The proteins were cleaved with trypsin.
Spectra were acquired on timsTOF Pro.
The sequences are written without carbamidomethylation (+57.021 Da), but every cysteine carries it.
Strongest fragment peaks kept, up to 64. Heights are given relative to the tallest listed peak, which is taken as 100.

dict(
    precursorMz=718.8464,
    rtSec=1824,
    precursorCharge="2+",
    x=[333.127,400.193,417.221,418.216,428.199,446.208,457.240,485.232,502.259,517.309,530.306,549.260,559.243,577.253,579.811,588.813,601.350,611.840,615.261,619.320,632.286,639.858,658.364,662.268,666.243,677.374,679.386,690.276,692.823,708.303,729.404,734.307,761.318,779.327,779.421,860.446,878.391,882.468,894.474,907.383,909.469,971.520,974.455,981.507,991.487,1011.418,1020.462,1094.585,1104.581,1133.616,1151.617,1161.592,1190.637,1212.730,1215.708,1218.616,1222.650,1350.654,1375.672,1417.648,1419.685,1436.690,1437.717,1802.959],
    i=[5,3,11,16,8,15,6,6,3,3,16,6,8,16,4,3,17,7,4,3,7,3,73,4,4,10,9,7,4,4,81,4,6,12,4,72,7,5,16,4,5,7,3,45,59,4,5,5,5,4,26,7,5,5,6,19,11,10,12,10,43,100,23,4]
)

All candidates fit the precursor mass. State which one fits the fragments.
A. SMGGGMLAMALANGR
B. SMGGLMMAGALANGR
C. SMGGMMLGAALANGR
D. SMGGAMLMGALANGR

B, that is, SMGGLMMAGALANGR.

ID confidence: almost certain, 99%
Peak identities:
1436.690,precursor
729.404,y_8
658.364,y_7
860.446,y_9
991.487,y_10
1218.616,y_13
601.350,y_6
418.216,a_5
530.306,y_5
577.253,b_6
446.208,b_5
779.327,b_8
417.221,y_4
428.199,b_5-H2O
559.243,b_6-H2O
690.276,b_7-H2O
1161.592,y_12
761.318,b_8-H2O
333.127,b_4
1104.581,y_11
1020.462,b_11
907.383,b_10
400.193,y_4-NH3
974.455,y_10-NH3